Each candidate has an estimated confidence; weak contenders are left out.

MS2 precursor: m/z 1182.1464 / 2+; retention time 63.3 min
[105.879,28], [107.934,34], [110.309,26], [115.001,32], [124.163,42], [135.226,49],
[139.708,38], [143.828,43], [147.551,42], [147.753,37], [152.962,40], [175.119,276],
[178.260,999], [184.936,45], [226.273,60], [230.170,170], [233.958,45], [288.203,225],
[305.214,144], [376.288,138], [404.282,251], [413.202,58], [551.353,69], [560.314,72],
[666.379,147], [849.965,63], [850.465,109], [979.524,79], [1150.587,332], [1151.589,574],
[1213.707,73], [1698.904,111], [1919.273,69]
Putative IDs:
1. [+304.2071]-VFDK[+304.2071]DGNGYISAAELR, very likely, 90%
Mods: a TMTpro tag on the N-terminus and a TMTpro tag on K4
Molecular formula: C93[13C]14H169N23[15N]4O32
Theoretical neutral mass: 2362.2778 Da
Explained intensity: 41%
Bond coverage: 7 of 15
Neutral mass: 2362.278 Da
Residues the ladder does not order: K4-D5, G6-N7, G8-E14
Labelled peaks:
  175.119 y1
  288.203 y2
  305.214 intact tag
  376.288 a1
  404.282 b1
  551.353 b2
  666.379 b3
  850.465 b10-18(2+)
  979.524 y9
  1150.587 y11
  1213.707 b5

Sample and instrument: This sample is of Mus musculus origin. The sample was digested using trypsin. Fragmentation by HCD; spectra measured on Orbitrap Fusion Lumos.